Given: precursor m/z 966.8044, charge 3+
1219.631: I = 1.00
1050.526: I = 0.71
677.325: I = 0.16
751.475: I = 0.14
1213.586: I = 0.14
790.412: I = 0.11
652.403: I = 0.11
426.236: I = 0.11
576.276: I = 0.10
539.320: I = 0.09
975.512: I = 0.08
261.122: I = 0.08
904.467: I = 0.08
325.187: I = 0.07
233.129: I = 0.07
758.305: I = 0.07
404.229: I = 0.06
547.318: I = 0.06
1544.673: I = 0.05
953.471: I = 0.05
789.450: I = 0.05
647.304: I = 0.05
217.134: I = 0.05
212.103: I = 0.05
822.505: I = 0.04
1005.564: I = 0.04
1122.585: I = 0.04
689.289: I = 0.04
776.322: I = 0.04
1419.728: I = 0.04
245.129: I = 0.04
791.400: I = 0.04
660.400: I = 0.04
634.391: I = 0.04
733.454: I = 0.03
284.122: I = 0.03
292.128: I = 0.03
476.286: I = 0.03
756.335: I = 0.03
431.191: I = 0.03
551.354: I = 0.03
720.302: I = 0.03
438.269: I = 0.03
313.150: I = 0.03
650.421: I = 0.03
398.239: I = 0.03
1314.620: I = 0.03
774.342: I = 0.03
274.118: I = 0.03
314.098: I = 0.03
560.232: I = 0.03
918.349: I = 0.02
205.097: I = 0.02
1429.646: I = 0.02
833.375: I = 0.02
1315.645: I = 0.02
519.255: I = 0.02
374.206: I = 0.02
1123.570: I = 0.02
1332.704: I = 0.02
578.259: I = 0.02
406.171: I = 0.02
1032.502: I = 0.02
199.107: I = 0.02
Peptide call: GFSLNNSAPDAYGGQSLPFADEIASLTR
Conf.: fairly high
Close rivals: n/a
Modified residues: none; Theoretical neutral mass: 2897.3832 Da; Mass error: +2.8 ppm
Identified fragments:
1219.631: I = 1.00 y11+
1050.526: I = 0.71 ?
677.325: I = 0.16 ?
751.475: I = 0.14 ?
1213.586: I = 0.14 ?
790.412: I = 0.11 ?
652.403: I = 0.11 ?
426.236: I = 0.11 int(QSLP)
576.276: I = 0.10 ?
539.320: I = 0.09 ?
975.512: I = 0.08 y9+
261.122: I = 0.08 ?
904.467: I = 0.08 y8+
325.187: I = 0.07 ?
233.129: I = 0.07 ?
758.305: I = 0.07 ?
404.229: I = 0.06 ?
547.318: I = 0.06 y5+
1544.673: I = 0.05 ?
953.471: I = 0.05 ?
789.450: I = 0.05 y7+
647.304: I = 0.05 ?
217.134: I = 0.05 ?
212.103: I = 0.05 ?
822.505: I = 0.04 ?
1005.564: I = 0.04 ?
1122.585: I = 0.04 y10+
689.289: I = 0.04 ?
776.322: I = 0.04 ?
1419.728: I = 0.04 y13+
245.129: I = 0.04 ?
791.400: I = 0.04 ?
660.400: I = 0.04 y6+
634.391: I = 0.04 ?
733.454: I = 0.03 ?
284.122: I = 0.03 int(APD)
292.128: I = 0.03 b3+
476.286: I = 0.03 y4+
756.335: I = 0.03 ?
431.191: I = 0.03 int(PFAD)
551.354: I = 0.03 ?
720.302: I = 0.03 ?
438.269: I = 0.03 ?
313.150: I = 0.03 ?
650.421: I = 0.03 ?
398.239: I = 0.03 ?
1314.620: I = 0.03 ?
774.342: I = 0.03 b8-NH3+
274.118: I = 0.03 b3-H2O+
314.098: I = 0.03 ?
560.232: I = 0.03 int(PFADE)
918.349: I = 0.02 ?
205.097: I = 0.02 b2+
1429.646: I = 0.02 ?
833.375: I = 0.02 ?
1315.645: I = 0.02 ?
519.255: I = 0.02 b5+
374.206: I = 0.02 ?
1123.570: I = 0.02 ?
1332.704: I = 0.02 y12+
578.259: I = 0.02 ?
406.171: I = 0.02 int(YGGQ)
1032.502: I = 0.02 ?
199.107: I = 0.02 ?

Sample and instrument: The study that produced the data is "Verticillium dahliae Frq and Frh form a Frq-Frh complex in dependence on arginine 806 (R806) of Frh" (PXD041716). Source organism: Verticillium dahliae JR2. Experimental condition: strain: JR2; material: mycelium; medium: simulated xylem medium; time: 2 days; extract: GFP pull-down eluate. Protease used: trypsin. The experiment used Q Exactive HF as its mass spectrometer. The peak lists were processed by MaxQuant, which moves fragments of known charge to their 1+ m/z.